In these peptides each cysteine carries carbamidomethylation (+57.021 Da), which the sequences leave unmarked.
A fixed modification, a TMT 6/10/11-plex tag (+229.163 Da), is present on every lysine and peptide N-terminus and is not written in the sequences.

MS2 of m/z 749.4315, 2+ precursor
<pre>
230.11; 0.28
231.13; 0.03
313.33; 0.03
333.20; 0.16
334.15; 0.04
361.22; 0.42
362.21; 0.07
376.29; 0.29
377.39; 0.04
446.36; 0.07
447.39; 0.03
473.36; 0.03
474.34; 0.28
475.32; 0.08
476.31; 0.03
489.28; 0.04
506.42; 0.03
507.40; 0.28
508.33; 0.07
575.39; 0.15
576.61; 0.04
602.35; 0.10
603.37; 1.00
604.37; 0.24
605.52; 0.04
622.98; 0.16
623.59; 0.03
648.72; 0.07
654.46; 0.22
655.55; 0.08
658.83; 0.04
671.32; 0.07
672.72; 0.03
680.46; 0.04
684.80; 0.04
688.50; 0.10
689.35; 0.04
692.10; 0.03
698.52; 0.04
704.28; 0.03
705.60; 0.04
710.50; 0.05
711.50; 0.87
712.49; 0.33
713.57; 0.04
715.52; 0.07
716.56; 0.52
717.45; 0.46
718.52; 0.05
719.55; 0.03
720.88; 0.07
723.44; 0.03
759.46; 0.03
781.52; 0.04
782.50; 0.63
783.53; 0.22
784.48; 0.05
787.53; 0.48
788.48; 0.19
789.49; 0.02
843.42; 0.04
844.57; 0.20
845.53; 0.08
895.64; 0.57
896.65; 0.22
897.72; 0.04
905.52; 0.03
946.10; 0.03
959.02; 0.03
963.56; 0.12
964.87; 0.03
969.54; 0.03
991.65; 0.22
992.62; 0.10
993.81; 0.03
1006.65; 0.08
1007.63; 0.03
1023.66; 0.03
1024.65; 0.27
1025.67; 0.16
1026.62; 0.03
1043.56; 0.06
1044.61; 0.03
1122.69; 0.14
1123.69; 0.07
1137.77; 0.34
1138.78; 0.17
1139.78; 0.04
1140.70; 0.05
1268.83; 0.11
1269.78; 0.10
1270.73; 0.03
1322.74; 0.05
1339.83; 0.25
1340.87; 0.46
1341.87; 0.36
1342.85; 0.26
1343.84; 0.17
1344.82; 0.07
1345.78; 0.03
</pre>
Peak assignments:
  376.29 y1
  507.40 y2
  654.46 y3
  711.50 y4
  782.50 y5
  895.64 y6
  1024.65 y7
  1137.77 y8
  361.22 b1
  474.34 b2
  603.37 b3
  716.56 b4
  787.53 b5
  844.57 b6
  991.65 b7
  1122.69 b8
  489.28 y2-18
  1006.65 y7-18
  698.52 b4-18
  333.20 a1
  446.36 a2
  575.39 a3
  688.50 a4
  362.21 b1+i
  377.39 y1+i
  475.32 b2+i
  508.33 y2+i
  604.37 b3+i
  655.55 y3+i
  712.49 y4+i
  783.53 y5+i
  788.48 b5+i
  845.53 b6+i
  896.65 y6+i
  992.62 b7+i
  1025.67 y7+i
  1123.69 b8+i
  1138.78 y8+i
Rank 1: MLELAGFMK
Estimated confidence: 99%
Theoretical neutral mass: 1496.8501 Da
Explained intensity: 67%
Precursor neutral mass: 1496.848 Da
Stretches of unproven order: none

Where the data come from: The sample derives from Pelagomonas calceolata. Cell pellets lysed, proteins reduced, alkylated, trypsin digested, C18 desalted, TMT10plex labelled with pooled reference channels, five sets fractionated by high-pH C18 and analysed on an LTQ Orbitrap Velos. Sample details: strain: CCMP1756; material: cells; medium: Aquil synthetic seawater; mixed conditions: iron replete, deplete and resupply at high and low light, day and night, plus pooled reference; fraction: 10. The digestion used trypsin. Instrument = LTQ Orbitrap Velos; fragmentation = CID. Fragments were measured at unit resolution, so match them within 0.5 m/z.